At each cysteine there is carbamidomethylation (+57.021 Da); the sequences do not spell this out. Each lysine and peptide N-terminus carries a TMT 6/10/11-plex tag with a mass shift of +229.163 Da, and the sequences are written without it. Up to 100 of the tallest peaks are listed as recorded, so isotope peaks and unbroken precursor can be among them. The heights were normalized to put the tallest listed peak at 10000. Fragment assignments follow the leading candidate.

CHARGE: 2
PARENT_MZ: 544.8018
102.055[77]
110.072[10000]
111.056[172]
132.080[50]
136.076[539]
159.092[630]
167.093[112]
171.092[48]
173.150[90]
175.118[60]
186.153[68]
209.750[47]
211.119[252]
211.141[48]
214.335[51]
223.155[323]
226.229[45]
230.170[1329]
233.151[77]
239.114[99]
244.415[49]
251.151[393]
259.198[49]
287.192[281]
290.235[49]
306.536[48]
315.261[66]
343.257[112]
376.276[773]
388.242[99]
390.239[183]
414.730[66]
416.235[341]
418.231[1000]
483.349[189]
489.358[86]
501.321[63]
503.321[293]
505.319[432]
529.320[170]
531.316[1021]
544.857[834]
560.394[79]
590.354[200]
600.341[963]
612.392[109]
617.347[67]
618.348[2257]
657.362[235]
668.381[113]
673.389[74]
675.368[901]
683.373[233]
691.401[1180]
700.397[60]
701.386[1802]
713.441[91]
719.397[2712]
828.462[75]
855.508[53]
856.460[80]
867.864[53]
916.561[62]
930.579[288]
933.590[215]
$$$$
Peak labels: {"233.151": "y2", "287.192": "b1", "418.231": "b2", "531.316": "b3", "618.348": "b4", "719.397": "b5", "856.460": "b6", "102.055": "y1-H2O", "600.341": "b4-H2O", "701.386": "b5-H2O", "259.198": "a1", "390.239": "a2", "503.321": "a3", "590.354": "a4", "691.401": "a5", "828.462": "a6", "211.119": "int TH-CO", "223.155": "int HL-CO", "239.114": "int TH", "251.151": "int HL", "110.072": "H immonium", "230.170": "whole tag"}
Suggested sequence: GMLSTHLT (prob. 95%)
Modified residues: only the fixed ones
Formula: C44[13C]4H82N11[15N]O14S
Precursor mass error: -0.8 ppm
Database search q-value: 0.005
Species: Homo sapiens
Neutral mass: 1087.589 Da
Specificity: one end was not made by the enzyme

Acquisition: Origin (species): Homo sapiens. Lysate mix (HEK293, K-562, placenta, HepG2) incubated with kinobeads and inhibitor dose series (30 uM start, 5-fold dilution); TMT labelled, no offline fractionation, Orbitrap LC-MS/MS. Experimental condition: material: lysate mix of HEK293, K-562, HepG2 cells and placenta; method: kinobeads pull-down, TMT labelled. Digestion: trypsin.